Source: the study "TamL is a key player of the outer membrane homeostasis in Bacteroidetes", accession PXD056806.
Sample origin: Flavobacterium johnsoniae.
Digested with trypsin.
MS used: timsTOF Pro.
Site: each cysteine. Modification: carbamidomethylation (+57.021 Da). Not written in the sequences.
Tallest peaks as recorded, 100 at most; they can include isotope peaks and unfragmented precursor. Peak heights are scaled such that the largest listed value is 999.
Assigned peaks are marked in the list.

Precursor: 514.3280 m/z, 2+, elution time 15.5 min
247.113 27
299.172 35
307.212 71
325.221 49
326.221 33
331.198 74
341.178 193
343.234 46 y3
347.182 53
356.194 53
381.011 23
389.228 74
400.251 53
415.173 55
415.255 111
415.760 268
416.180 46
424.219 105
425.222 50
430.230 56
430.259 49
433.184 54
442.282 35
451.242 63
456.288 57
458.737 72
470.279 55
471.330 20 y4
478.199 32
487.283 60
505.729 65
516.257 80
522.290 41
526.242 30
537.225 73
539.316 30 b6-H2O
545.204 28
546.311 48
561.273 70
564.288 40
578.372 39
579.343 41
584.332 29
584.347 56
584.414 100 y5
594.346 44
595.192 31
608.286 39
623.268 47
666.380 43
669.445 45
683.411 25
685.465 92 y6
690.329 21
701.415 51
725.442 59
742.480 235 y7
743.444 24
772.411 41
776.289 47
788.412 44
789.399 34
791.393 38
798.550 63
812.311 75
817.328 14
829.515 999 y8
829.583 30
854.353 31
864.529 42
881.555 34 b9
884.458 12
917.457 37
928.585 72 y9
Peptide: VVSGTLKPVK
Confidence: 99%
Formula: C47H86N12O13
Mass error: -2.2 ppm
Intensity explained: 32%
Bond coverage: 8 of 9
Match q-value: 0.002
Protein match: Outer membrane receptor for ferrienterochelin and colicins (SAMN05444388_108106, A0A1M5RDD6)
Protein positions: 105-114
Organism: Flavobacterium johnsoniae
Neutral mass: 1026.641 Da